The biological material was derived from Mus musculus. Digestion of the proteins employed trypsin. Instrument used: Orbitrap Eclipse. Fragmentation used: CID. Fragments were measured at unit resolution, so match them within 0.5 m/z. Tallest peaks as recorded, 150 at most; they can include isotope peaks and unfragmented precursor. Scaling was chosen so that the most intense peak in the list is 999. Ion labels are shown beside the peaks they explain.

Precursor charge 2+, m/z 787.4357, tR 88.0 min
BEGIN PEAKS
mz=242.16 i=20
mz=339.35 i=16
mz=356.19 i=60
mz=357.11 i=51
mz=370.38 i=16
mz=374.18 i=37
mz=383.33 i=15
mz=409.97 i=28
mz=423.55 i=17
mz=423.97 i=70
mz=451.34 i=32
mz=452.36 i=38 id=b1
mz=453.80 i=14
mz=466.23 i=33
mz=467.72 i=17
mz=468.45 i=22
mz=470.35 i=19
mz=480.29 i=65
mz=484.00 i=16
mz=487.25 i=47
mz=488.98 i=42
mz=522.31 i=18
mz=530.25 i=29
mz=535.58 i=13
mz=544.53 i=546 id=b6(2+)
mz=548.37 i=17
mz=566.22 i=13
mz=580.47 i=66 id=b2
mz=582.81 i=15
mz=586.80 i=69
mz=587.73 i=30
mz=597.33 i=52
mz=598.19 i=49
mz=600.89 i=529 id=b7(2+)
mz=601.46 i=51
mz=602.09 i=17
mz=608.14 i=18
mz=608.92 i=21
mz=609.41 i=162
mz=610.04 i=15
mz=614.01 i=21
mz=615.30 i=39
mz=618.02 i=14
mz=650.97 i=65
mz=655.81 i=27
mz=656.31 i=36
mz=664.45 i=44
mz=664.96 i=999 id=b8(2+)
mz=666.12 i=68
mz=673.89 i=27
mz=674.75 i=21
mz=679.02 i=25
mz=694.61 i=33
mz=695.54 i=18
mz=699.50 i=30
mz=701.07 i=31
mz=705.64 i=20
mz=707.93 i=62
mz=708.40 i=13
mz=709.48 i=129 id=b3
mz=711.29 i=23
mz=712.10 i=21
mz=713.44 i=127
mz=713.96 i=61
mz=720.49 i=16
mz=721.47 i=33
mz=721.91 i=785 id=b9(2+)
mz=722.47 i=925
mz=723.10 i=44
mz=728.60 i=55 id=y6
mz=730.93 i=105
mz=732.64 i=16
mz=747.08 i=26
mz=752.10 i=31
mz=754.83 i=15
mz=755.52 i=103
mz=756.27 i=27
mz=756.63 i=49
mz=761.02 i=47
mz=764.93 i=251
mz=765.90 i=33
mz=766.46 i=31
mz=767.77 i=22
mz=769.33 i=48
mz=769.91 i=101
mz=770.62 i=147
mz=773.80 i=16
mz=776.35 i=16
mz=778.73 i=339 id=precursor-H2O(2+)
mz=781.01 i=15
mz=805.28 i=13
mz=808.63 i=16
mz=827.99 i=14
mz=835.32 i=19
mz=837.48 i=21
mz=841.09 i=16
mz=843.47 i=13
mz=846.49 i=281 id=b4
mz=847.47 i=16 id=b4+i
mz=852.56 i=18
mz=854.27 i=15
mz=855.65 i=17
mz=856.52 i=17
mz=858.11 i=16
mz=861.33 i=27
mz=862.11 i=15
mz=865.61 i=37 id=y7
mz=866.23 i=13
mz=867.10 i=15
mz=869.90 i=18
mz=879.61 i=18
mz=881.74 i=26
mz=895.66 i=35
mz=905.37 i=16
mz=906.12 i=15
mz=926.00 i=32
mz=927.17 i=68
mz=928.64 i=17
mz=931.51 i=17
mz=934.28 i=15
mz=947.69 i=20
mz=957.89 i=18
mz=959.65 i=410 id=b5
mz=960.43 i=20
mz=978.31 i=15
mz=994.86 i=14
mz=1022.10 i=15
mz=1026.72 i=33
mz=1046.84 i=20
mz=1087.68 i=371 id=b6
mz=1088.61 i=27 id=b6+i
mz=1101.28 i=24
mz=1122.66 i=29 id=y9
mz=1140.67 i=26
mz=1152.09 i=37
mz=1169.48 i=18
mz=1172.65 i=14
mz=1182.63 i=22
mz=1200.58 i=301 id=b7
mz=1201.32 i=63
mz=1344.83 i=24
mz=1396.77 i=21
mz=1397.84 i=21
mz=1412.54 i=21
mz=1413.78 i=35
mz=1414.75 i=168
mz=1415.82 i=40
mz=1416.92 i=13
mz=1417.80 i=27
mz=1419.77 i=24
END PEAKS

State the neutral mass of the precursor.
It comes to 1572.857 Da, via (m/z − 1.00728) × 2.

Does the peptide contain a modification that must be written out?
Yes. Modification entry: a TMTpro tag on the N-terminus.

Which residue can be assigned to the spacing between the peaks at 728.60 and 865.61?
Measured gap 137.01 versus residue mass 137.06: a match to histidine (H).

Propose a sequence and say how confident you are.
* (+304.21)-FQEHLQLQNL - 99%

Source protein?
Clathrin heavy chain 1 (Cltc, Q68FD5), residues 9 to 18; number of other genes with the same peptide: 1.

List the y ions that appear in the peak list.
y6, y7 and y9.